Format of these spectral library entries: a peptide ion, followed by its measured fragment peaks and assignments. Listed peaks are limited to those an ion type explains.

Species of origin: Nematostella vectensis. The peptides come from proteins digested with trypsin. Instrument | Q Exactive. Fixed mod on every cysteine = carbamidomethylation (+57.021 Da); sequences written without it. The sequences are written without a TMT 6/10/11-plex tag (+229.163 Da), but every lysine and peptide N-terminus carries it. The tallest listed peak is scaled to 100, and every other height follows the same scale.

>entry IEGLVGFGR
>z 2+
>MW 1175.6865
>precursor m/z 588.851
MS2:
(112.087 15)(imm R-NH3)  (120.081 48)(imm F)  (158.092 18)(y1-NH3)  (175.118 42)(y1)  (177.101 6)(internal GF-CO)  (205.096 4)(internal GF)  (215.113 17)(y2-NH3)  (230.169 100)(whole tag)  (232.140 4)(y2)  (300.154 3)(internal EGL)
(315.258 20)(a1)  (343.253 18)(b1)  (362.181 6)(y3-NH3)  (419.204 10)(y4-NH3)  (436.229 9)(y4)  (444.299 3)(a2)  (472.295 11)(b2)  (518.270 4)(y5-NH3)  (529.317 18)(b3)  (579.843 6)(p-H2O 2+)
(614.403 12)(a4)  (642.400 35)(b4)  (705.403 27)(y7)  (741.468 17)(b5)  (798.488 31)(b6)  (816.435 4)(y8-H2O)  (834.443 29)(y8)  (917.559 6)(a7)  (945.549 6)(b7)
Reliability: 0.99

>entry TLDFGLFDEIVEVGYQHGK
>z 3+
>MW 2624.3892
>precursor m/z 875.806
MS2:
(101.071 10)(imm Q)  (102.055 18)(imm E)  (110.071 76)(imm H)  (120.081 100)(imm F)  (136.075 34)(imm Y)  (171.112 6)(internal GL)  (201.123 8)(internal LD-CO)  (217.081 6)(internal DE-CO)  (229.118 17)(internal LD)  (230.169 83)(whole tag)
(243.133 8)(internal EI)  (245.076 23)(internal DE)  (263.102 23)(internal DF)  (331.216 9)(b1)  (376.185 7)(internal LDF)  (376.274 47)(y1)  (392.144 19)(internal FDE)  (433.296 92)(y2)  (444.301 8)(b2)  (509.285 15)(y7 2+)
(559.327 35)(b3)  (570.353 93)(y3)  (623.345 6)(y9 2+)  (680.400 16)(y4-H2O)  (681.384 11)(y4-NH3)  (698.411 15)(y4)  (706.394 17)(b4)  (763.416 55)(b5)  (861.472 8)(y5)  (918.496 60)(y6)
(1017.566 22)(y7)  (1023.564 25)(b7)  (1128.599 6)(y8-H2O)  (1138.594 28)(b8)  (1146.610 21)(y8)  (1245.663 9)(y9)  (1267.637 57)(b9)  (1380.726 18)(b10)
Reliability: 0.99

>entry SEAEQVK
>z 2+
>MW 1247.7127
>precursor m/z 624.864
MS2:
(201.086 2)(internal EA)  (230.170 100)(whole tag)  (289.206 9)(a1)  (317.201 18)(b1)  (329.143 2)(internal AEQ)  (376.275 59)(y1)  (418.249 10)(a2)  (428.232 2)(b2-H2O)  (446.244 35)(b2)  (475.343 22)(y2)
(489.286 5)(a3)  (517.280 21)(b3)  (586.373 5)(y3-NH3)  (603.401 21)(y3)  (618.328 8)(a4)  (646.322 37)(b4)  (732.442 16)(y4)  (746.387 12)(a5)  (756.370 2)(b5-H2O)  (774.381 49)(b5)
(803.479 25)(y5)  (845.452 6)(a6)  (873.449 31)(b6)  (914.513 3)(y6-H2O)  (932.525 12)(y6)
Reliability: 0.99

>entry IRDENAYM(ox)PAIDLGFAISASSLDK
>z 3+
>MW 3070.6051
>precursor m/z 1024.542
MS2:
(120.081 23)(imm F)  (136.075 12)(imm Y)  (141.102 8)(internal PA-CO)  (169.096 22)(internal PA)  (201.122 6)(internal IS)  (205.096 5)(internal GF)  (219.112 5)(internal FA)  (230.169 57)(whole tag)  (276.133 8)(internal GFA)  (282.180 6)(internal PAI)
(286.139 5)(internal DLG)  (343.253 9)(b1)  (376.274 100)(y1)  (397.207 31)(internal PAID)  (491.301 31)(y2)  (604.384 17)(y3)  (614.380 14)(b3)  (691.415 27)(y4)  (778.447 36)(y5)  (849.484 25)(y6)
(857.465 6)(b5)  (918.508 5)(y7-H2O)  (928.501 13)(b6)  (936.516 57)(y7)  (1049.600 21)(y8)  (1063.569 26)(a7)  (1091.564 39)(b7)  (1120.637 17)(y9)  (1174.601 31)(b8-CH4SO)  (1238.599 59)(b8)
(1271.652 5)(b9-CH4SO)  (1324.726 10)(y11)  (1335.649 5)(b9)  (1342.689 24)(b10-CH4SO)  (1378.694 11)(a10)  (1406.688 26)(b10)  (1455.774 7)(b11-CH4SO)  (1491.775 7)(a11)  (1519.764 10)(b11)  (1570.799 42)(b12-CH4SO)
(1634.797 29)(b12)  (1740.904 15)(b14-CH4SO)  (1747.880 6)(b13)  (1804.904 13)(b14)
Reliability: 0.99

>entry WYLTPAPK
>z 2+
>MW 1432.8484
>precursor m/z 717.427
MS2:
(136.075 1)(imm Y)  (169.096 1)(internal PA)  (230.169 100)(whole tag)  (376.274 11)(y1)  (388.253 8)(a1)  (416.247 24)(b1)  (473.326 60)(y2)  (544.363 5)(y3)  (551.315 5)(a2)  (579.310 23)(b2)
(641.415 39)(y4)  (664.399 4)(a3)  (692.393 22)(b3)  (742.462 12)(y5)  (765.446 4)(a4)  (775.430 3)(b4-H2O)  (793.440 22)(b4)  (855.545 5)(y6)  (933.528 3)(a6)  (961.529 6)(b6)
(1018.607 7)(y7)
Reliability: 0.99